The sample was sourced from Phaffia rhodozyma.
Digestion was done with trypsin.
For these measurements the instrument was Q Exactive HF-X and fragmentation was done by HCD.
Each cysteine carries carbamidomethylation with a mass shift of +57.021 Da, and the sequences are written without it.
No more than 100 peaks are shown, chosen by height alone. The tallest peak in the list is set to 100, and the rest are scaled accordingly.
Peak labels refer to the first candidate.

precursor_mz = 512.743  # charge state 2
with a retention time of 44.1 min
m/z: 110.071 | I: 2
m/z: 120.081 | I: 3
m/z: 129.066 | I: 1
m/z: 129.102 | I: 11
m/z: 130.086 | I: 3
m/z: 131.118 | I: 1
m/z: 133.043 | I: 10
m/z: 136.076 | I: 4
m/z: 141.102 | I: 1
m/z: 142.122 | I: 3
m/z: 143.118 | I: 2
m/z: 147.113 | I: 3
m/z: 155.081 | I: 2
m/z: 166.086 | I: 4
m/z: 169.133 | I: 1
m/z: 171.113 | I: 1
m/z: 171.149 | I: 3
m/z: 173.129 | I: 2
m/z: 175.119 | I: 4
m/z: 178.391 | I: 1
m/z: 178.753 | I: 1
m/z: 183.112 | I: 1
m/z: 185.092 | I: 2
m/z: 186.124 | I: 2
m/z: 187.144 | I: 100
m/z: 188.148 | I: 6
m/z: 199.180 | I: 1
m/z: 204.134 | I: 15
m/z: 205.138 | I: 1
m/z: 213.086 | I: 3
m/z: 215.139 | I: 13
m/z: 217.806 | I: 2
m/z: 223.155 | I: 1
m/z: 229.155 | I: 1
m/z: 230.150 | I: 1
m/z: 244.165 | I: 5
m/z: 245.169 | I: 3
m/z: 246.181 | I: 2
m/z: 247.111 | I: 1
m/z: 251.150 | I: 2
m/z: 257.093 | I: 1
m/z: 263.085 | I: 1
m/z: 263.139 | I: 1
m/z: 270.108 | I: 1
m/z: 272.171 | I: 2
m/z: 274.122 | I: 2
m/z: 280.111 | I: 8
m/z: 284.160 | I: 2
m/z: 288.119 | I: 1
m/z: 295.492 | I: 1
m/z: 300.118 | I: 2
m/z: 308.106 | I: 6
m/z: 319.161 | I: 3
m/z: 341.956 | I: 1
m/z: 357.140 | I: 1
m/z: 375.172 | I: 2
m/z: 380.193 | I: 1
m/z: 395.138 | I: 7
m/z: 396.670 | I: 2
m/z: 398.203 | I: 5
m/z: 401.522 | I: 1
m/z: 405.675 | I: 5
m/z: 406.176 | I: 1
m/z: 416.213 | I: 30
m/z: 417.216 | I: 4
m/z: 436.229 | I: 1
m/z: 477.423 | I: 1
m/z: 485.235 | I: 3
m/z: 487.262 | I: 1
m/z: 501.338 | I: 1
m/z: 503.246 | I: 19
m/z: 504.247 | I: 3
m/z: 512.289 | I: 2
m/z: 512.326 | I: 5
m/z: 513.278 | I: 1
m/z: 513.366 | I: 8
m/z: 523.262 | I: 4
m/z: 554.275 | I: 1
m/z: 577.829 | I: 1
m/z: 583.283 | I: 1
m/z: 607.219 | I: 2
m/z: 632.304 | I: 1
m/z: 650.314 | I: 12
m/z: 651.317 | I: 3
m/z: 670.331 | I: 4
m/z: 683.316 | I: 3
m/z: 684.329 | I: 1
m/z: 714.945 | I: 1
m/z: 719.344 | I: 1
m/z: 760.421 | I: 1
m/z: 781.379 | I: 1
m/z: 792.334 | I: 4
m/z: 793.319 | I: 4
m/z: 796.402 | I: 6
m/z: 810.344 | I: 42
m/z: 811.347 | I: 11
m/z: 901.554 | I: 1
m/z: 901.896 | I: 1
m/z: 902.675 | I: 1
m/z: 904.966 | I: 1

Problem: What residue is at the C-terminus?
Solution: Lysine (K)

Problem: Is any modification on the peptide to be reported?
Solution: No, nothing to report.

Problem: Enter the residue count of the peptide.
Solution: It has 9 residues.

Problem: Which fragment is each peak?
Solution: 147.11 y1 +K, 204.13 y2 +G, 319.16 y3 +D, 416.21 y4 +P, 503.25 y5 +S, 650.31 y6 +F, 810.34 y7 +C, 405.68 y7^2, 215.14 b2 +TI, 375.17 b3 +C, 129.10 y1-18, 130.09 y1-17, 186.12 y2-18, 398.20 y4-18, 485.24 y5-18, 632.30 y6-18, 792.33 y7-18, 793.32 y7-17, 396.67 y7-18^2, 187.14 a2, 185.09 internal SP, 213.09 internal PD, 270.11 internal PDG, 274.12 internal IC, 280.11 internal CF-28, 300.12 internal SPD, 308.11 internal CF, 357.14 internal SPDG, 395.14 internal CFS, 120.08 imm F, 133.04 imm C(cam), 188.15 a2 isotope, 205.14 y2 isotope, 406.18 y7^2 isotope, 417.22 y4 isotope, 504.25 y5 isotope, 651.32 y6 isotope, 811.35 y7 isotope

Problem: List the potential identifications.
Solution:
#1 TICFSPDGK | 0.99